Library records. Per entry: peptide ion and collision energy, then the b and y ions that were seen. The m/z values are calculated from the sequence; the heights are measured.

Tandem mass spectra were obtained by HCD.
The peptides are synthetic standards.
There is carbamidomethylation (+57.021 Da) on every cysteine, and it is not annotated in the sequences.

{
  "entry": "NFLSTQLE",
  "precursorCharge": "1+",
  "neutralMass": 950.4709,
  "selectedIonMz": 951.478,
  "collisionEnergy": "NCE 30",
  "Mz": [148.060, 261.145, 262.119, 375.203, 389.203, 462.235, 490.251, 563.282, 577.283, 690.367, 691.341, 804.425],
  "rel_int": [110, 100, 789, 999, 80, 190, 60, 30, 40, 30, 90, 60],
  "ann": ["y1", "y2", "b2", "b3", "y3", "b4", "y4", "b5", "y5", "y6", "b6", "b7"]
}

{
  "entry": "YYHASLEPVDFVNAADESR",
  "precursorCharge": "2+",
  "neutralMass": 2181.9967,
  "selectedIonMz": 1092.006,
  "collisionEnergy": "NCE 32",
  "Mz": [175.119, 262.151, 391.194, 464.193, 506.221, 535.230, 577.258, 622.262, 648.295, 660.315, 735.346, 762.338, 861.406, 864.389, 928.942, 1008.474, 1010.474, 1060.510, 1123.501, 1175.537, 1222.570, 1319.623, 1421.674, 1448.665, 1561.749, 1648.781, 1719.818],
  "rel_int": [40, 130, 240, 809, 50, 320, 60, 200, 60, 10, 140, 100, 60, 360, 220, 320, 40, 30, 110, 30, 30, 999, 10, 270, 140, 300, 180],
  "ann": ["y1", "y2", "y3", "b3", "y4", "b4", "y5", "b5", "y6", "y12++", "b6", "y7", "y8", "b7", "y17++", "y9", "y18++", "b9", "y10", "b10", "y11", "y12", "b12", "y13", "y14", "y15", "y16"]
}

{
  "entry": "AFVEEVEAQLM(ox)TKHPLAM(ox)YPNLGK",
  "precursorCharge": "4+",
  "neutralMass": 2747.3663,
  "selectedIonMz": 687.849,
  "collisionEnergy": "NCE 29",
  "Mz": [147.113, 204.134, 216.134, 219.113, 264.661, 317.218, 318.181, 431.261, 447.224, 528.314, 560.297, 576.266, 625.327, 628.826, 637.661, 649.006, 686.673, 691.377, 692.020, 692.874, 725.043, 743.398, 768.057, 804.377, 811.071, 811.392, 815.401, 816.915, 838.413, 844.094, 873.458, 893.117, 909.450, 920.469, 937.487, 973.005, 1022.534, 1029.505, 1037.527, 1087.061, 1119.587, 1151.582, 1256.646],
  "rel_int": [70, 140, 10, 999, 20, 60, 170, 30, 50, 220, 340, 40, 30, 60, 20, 60, 30, 80, 90, 30, 120, 60, 210, 20, 490, 669, 30, 120, 120, 490, 170, 30, 100, 40, 160, 200, 30, 60, 190, 80, 150, 60, 30],
  "ann": ["y1", "y2", "y4++", "b2", "y5++", "y3", "b3", "y4", "b4", "y5", "y10++", "b5", "y16+++", "y11++", "b17+++", "y17+++", "b18+++", "y6", "y18+++", "y12++", "y19+++", "y13++", "y20+++", "b7", "y21+++", "b21+++", "b14++", "y14++", "y7", "y22+++", "y15++", "y23+++", "y8", "b16++", "y16++", "y17++", "y9", "b18++", "y18++", "y19++", "y10", "y20++", "y11"]
}

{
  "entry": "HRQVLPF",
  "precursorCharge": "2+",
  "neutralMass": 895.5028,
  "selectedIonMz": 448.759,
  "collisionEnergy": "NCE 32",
  "Mz": [166.086, 261.151, 263.139, 294.167, 317.693, 366.219, 376.223, 422.226, 521.294, 634.378, 759.451],
  "rel_int": [10, 310, 999, 80, 140, 30, 20, 70, 390, 779, 30],
  "ann": ["y1", "b4++", "y2", "b2", "b5++", "b6++", "y3", "b3", "b4", "b5", "y6"]
}

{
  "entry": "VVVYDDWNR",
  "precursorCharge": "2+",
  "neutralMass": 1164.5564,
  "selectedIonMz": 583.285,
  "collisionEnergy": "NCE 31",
  "Mz": [175.119, 199.144, 289.162, 298.213, 434.683, 475.241, 484.217, 590.268, 705.295, 868.358, 967.427, 1066.495],
  "rel_int": [70, 939, 30, 140, 30, 210, 30, 200, 380, 739, 999, 80],
  "ann": ["y1", "b2", "y2", "b3", "y6++", "y3", "y7++", "y4", "y5", "y6", "y7", "y8"]
}

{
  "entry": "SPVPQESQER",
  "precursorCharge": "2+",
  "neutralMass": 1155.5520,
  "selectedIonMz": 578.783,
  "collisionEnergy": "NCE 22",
  "Mz": [185.092, 284.160, 437.207, 486.741, 535.267, 873.406, 972.474],
  "rel_int": [166, 624, 916, 416, 42, 999, 42],
  "ann": ["b2", "b3", "y7++", "y8++", "y9++", "y7", "y8"]
}

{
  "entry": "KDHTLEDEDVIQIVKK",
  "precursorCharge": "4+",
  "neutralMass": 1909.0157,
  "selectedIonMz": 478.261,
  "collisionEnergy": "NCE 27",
  "Mz": [147.113, 241.622, 244.184, 275.208, 298.164, 308.213, 362.685, 364.755, 374.276, 381.188, 414.289, 420.198, 471.803, 476.936, 482.236, 484.720, 487.360, 536.324, 542.233, 591.767, 593.838, 594.648, 595.320, 615.419, 648.309, 658.359, 712.339, 714.901, 728.503, 1083.459, 1182.527],
  "rel_int": [119, 24, 48, 143, 71, 95, 71, 166, 190, 71, 71, 71, 95, 24, 71, 95, 380, 71, 999, 785, 190, 95, 71, 523, 119, 309, 71, 71, 95, 95, 24],
  "ann": ["y1", "b4++", "y4++", "y2", "b5++", "y5++", "b6++", "y6++", "y3", "b3", "y7++", "b7++", "y8++", "y12+++", "b4", "b8++", "y4", "y9++", "b9++", "b10++", "y10++", "y15+++", "b5", "y5", "b11++", "y11++", "b12++", "y12++", "y6", "b9", "b10"]
}

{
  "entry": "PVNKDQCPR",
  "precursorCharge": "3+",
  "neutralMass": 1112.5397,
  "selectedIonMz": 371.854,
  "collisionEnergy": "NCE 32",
  "Mz": [136.589, 175.119, 197.128, 272.172, 311.171, 402.195, 432.202, 459.217, 560.261, 675.288, 803.383, 917.426],
  "rel_int": [50, 799, 120, 999, 60, 150, 300, 140, 699, 789, 200, 50],
  "ann": ["y2++", "y1", "b2", "y2", "b3", "y6++", "y3", "y7++", "y4", "y5", "y6", "y7"]
}

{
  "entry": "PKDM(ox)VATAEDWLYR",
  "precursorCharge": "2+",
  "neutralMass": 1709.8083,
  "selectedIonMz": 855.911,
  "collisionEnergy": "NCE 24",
  "Mz": [175.119, 226.155, 338.182, 341.182, 488.217, 587.286, 637.346, 658.323, 752.373, 759.371, 807.385, 881.415, 952.452, 959.450, 1053.500, 1074.477, 1124.537, 1223.605, 1370.641, 1485.668],
  "rel_int": [154, 461, 230, 154, 77, 538, 615, 384, 230, 230, 230, 230, 384, 77, 692, 307, 999, 230, 230, 384],
  "ann": ["y1", "b2", "y2", "b3", "b4", "b5", "y4", "b6", "y5", "b7", "y13++", "y6", "y7", "b9", "y8", "b10", "y9", "y10", "y11", "y12"]
}

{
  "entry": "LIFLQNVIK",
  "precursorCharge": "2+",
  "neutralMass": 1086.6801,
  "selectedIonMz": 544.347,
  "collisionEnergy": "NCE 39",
  "Mz": [147.113, 227.175, 260.197, 359.265, 374.244, 473.308, 487.328, 601.367, 714.451, 861.519, 974.603],
  "rel_int": [200, 639, 230, 120, 80, 320, 10, 440, 490, 999, 80],
  "ann": ["y1", "b2", "y2", "y3", "b3", "y4", "b4", "y5", "y6", "y7", "y8"]
}

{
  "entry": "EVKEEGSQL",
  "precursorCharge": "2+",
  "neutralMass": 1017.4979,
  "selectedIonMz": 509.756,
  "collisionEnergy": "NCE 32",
  "Mz": [132.102, 229.118, 260.160, 444.209, 486.256, 615.298, 672.320, 759.352, 790.394, 887.411],
  "rel_int": [999, 108, 144, 180, 144, 144, 156, 289, 541, 180],
  "ann": ["y1", "b2", "y2", "b8++", "b4", "b5", "b6", "b7", "y7", "b8"]
}

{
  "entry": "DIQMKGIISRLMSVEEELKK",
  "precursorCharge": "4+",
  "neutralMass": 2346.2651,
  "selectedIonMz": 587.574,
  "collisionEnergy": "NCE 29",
  "Mz": [147.113, 194.650, 229.118, 275.208, 323.692, 357.177, 388.213, 388.292, 481.264, 488.217, 491.935, 517.334, 521.292, 571.821, 577.994, 620.692, 628.363, 646.377, 664.372, 673.334, 681.376, 693.883, 707.059, 724.893, 737.399, 775.420, 781.435, 786.418, 786.934, 851.455, 866.487, 874.488, 915.976, 930.535, 980.498],
  "rel_int": [174, 23, 372, 93, 128, 197, 116, 128, 23, 58, 35, 186, 93, 81, 81, 209, 151, 430, 372, 116, 46, 151, 999, 197, 720, 395, 279, 116, 360, 290, 174, 35, 81, 35, 35],
  "ann": ["y1", "y3++", "b2", "y2", "y5++", "b3", "y6++", "y3", "y8++", "b4", "b13+++", "y4", "y13+++", "b10++", "y15+++", "y16+++", "b11++", "y5", "y17+++", "b6", "y11++", "b12++", "y18+++", "y12++", "b13++", "y6", "y13++", "b7", "b14++", "b15++", "y15++", "y7", "b16++", "y16++", "b17++"]
}